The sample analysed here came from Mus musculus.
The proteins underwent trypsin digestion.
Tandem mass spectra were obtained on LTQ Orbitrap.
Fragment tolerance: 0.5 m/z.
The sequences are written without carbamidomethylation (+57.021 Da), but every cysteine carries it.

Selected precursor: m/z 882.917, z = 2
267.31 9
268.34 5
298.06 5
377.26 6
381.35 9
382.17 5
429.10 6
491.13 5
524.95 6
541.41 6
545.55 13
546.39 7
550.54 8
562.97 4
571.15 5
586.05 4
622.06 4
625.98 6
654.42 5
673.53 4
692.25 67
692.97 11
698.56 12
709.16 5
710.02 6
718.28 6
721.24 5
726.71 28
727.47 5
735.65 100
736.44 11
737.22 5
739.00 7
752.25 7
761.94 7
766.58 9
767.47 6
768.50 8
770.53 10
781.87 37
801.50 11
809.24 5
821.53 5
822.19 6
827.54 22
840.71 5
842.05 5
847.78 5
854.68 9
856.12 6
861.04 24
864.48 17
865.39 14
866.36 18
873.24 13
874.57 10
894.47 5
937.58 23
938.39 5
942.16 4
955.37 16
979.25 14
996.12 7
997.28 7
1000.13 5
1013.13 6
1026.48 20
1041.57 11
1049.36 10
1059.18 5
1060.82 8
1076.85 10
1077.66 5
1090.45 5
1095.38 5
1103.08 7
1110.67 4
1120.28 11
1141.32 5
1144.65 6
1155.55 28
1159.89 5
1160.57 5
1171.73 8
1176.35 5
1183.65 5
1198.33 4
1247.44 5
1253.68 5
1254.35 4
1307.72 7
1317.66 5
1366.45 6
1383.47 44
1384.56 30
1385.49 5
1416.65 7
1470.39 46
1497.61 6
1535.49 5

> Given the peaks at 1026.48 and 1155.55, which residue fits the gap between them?
The distance between the peaks is 129.07, which fits the residue mass of glutamate (E), 129.04.

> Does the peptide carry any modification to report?
Yes, this peptide has a heavy SILAC label on K15.

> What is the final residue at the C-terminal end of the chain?
K, that is, lysine.

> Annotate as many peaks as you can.
- 381.35: y3
- 692.25: y12 2+
- 698.56: y6
- 721.24: b6-H2O
- 735.65: y13 2+
- 801.50: y14 2+
- 827.54: y7
- 937.58: y8-H2O
- 955.37: y8
- 1026.48: y9
- 1049.36: b9-H2O
- 1155.55: y10
- 1254.35: b11-NH3
- 1383.47: y12
- 1470.39: y13
- 1497.61: b13

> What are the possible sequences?
- YMSPMEAQEFGILDK[Label:13C(6)] (confident, 99%)

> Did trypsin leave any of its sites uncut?
Zero.

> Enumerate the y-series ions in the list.
y3, y6, y7, y8, y9, y10, y12, y13 and y14.

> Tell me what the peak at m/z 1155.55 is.
Assignment for m/z 1155.55: y10, i.e. the last 10 residues (EAQEFGILDK), charge 1+.